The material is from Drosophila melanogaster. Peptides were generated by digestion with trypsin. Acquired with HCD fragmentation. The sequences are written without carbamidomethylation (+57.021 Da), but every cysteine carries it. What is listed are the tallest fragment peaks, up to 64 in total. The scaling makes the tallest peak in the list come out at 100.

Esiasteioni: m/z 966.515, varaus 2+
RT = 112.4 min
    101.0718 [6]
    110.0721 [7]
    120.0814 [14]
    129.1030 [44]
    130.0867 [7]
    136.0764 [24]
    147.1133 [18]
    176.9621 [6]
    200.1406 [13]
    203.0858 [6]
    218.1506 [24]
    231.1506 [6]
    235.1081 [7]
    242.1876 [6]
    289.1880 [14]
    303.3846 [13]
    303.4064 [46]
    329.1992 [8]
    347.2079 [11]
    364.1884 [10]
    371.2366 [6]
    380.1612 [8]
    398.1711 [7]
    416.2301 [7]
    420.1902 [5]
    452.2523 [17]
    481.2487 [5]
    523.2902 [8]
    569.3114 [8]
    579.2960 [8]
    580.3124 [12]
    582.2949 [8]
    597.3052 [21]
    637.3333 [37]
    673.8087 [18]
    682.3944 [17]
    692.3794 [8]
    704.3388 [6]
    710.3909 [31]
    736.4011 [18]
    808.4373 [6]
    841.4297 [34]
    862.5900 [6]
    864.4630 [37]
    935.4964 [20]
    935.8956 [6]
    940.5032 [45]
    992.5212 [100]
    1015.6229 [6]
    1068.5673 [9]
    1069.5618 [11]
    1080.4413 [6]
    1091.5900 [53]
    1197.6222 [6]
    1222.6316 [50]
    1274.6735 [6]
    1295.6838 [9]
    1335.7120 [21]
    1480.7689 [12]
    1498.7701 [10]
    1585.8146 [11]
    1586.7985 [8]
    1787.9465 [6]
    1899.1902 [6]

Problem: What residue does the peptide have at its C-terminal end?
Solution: K = lysine.

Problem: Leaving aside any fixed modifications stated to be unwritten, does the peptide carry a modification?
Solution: None to report.

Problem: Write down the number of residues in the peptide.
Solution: Residue count: 20.

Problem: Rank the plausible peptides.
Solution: KAFSYLMVGAGAVGGAYAAK
Estimated probability: 99%

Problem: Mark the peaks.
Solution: imm F = 120.0814, y1-18 = 129.1030, y1-17 = 130.0867, imm Y = 136.0764, y1 = 147.1133, b2 = 200.1406, y2 = 218.1506, internal-FS = 235.1081, y3 = 289.1880, b3-18 = 329.1992, b3 = 347.2079, internal-SYL = 364.1884, internal-FSY-18 = 380.1612, internal-FSY = 398.1711, b4-18 = 416.2301, y4 = 452.2523, y5 = 523.2902, a5 = 569.3114, b5-18 = 579.2960, y6 = 580.3124, b5 = 597.3052, y7 = 637.3333, a6 = 682.3944, b6-18 = 692.3794, b6 = 710.3909, y8 = 736.4011, b7 = 841.4297, y10 = 864.4630, y11 = 935.4964, b8 = 940.5032, y12 = 992.5212, b10 = 1068.5673, b10 iso1 = 1069.5618, y13 = 1091.5900, y14 = 1222.6316, b13 = 1295.6838, y15 = 1335.7120, b16 = 1480.7689, y16 = 1498.7701, y17 = 1585.8146

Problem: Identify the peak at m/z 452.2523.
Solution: The signal at m/z 452.2523 corresponds to y4, namely the last 4 residues (YAAK), charge 1+.

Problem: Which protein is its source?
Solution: Cytochrome b-c1 complex subunit Rieske, mitochondrial (RFeSP, Q9VQ29), residues 67 to 86 (other genes whose proteins hold it: 1).

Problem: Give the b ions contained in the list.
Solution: b2, b3, b5, b6, b7, b8, b10, b13 and b16.